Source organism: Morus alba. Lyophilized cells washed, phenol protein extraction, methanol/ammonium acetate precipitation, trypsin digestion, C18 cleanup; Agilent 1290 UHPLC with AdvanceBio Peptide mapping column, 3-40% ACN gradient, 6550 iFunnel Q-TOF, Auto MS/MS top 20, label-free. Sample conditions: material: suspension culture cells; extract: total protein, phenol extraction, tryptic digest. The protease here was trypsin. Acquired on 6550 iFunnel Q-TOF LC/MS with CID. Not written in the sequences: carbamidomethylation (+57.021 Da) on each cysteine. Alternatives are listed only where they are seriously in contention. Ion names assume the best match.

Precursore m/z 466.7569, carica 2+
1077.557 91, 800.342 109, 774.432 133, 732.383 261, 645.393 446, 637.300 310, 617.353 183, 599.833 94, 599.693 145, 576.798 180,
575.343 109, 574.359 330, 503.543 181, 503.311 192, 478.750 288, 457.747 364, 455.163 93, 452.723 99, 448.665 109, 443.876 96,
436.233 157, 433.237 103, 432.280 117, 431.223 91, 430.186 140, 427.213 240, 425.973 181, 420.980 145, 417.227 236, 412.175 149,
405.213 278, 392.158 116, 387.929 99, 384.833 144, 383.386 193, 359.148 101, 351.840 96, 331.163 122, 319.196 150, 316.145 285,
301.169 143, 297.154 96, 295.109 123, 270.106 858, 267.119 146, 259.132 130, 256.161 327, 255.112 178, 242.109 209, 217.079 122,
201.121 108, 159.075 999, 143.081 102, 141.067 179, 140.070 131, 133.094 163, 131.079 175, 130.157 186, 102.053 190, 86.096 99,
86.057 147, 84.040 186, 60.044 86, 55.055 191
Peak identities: {"y3": 319.20, "y4": 432.28, "y5": 503.31, "y6": 574.36, "y7": 645.39, "y8": 774.43, "b2": 159.08, "b4": 359.15, "b5": 430.19, "b2-H2O": 141.07, "b3-H2O": 270.11, "b5-H2O": 412.18, "a2": 131.08, "p-H2O(2+)": 457.75, "imm S": 60.04, "imm L/I": 86.10}
Proposed peptide: ASEAAALATK
Confidence: confident
Modified residues: none
Formula: C39H69N11O15
Precursor mass error: +1.9 ppm
Share of listed intensity explained: 37%
Bonds covered: 6 of 9
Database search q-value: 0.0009
Neutral mass: 931.499 Da
Order not fixed by the main ion series: A1-S2, A8-K10